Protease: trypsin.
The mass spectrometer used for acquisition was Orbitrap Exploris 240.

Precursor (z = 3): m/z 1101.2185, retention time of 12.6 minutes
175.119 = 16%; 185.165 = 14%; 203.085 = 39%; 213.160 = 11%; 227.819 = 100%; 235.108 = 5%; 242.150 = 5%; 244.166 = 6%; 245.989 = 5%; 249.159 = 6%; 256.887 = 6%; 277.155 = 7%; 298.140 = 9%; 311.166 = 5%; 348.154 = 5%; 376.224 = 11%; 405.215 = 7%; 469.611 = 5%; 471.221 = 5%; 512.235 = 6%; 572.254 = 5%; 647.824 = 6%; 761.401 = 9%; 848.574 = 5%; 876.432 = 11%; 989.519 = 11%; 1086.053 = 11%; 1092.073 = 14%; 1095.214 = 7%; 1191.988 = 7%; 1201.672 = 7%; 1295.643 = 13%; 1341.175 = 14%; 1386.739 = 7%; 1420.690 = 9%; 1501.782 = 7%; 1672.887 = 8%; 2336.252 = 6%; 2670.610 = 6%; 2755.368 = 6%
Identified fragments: 175.12 -> y1; 761.40 -> y6; 876.43 -> y7; 989.52 -> y8; 1201.67 -> y10; 1386.74 -> y12; 1501.78 -> y13; 1341.18 -> y24^2; 213.16 -> b2; 376.22 -> b3; 185.17 -> a2; 1095.21 -> precursor-H2O^3; 298.14 -> internal PAE; 405.22 -> internal AYGI; 512.24 -> internal PAEVD
Match: VIYASSPAEVDYTAYGIDNALVIDNTGKWR, good
PTMs: none
Elemental formula: C149H225N37O48
Calculated monoisotopic mass: 3300.6303 Da
Error: +1.0 ppm
Matched intensity: 33%
Neutral mass: 3300.634 Da
Residues whose order the peaks leave open: V1-I2, A4-S6, P7-I17, N19-A20, L21-V22, N25-W29